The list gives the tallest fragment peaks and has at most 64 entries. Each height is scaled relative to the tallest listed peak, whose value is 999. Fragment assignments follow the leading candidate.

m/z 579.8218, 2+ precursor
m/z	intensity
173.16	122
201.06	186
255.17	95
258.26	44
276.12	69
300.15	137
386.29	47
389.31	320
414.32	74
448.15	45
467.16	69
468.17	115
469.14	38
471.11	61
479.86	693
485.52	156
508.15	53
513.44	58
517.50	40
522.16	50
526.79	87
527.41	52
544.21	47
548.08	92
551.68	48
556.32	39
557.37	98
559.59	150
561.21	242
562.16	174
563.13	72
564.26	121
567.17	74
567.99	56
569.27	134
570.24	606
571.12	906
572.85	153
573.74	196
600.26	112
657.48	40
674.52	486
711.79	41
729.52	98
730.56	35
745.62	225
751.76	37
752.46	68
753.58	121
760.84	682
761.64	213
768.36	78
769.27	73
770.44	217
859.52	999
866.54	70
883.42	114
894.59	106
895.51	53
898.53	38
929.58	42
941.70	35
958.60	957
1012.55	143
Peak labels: {"276.12": "y2 +EK", "389.31": "y3 +I", "559.59": "y5 +GI", "674.52": "y6 +D", "745.62": "y7 +A", "859.52": "y8 +N", "958.60": "y9 +V", "479.86": "y9^2+", "201.06": "b2 +SL", "300.15": "b3 +V", "414.32": "b4 +N", "600.26": "b6 +AD", "770.44": "b8 +GI", "883.42": "b9 +I", "1012.55": "b10 +E", "258.26": "y2-H2O", "941.70": "y9-NH3", "468.17": "b5-NH3", "752.46": "b8-H2O", "753.58": "b8-NH3", "866.54": "b9-NH3", "173.16": "a2", "386.29": "a4", "571.12": "precursor-H2O^2+", "469.14": "b5-NH3 iso1"}
Suggested sequence: SLVNADGIIEK [confident, 99%]
Molecular formula: C50H87N13O18
Calculated monoisotopic mass: 1157.6292 Da
Error: -0.1 ppm
Matched intensity: 59%
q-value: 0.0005
Observed mass: 1157.629 Da
Order not shown by the fragments: S1-L2, G7-I8

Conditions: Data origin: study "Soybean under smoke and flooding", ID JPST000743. Digestion enzyme: trypsin. Mass spectrometer: LTQ Orbitrap. MS2 resolution: low (0.5 m/z tolerance).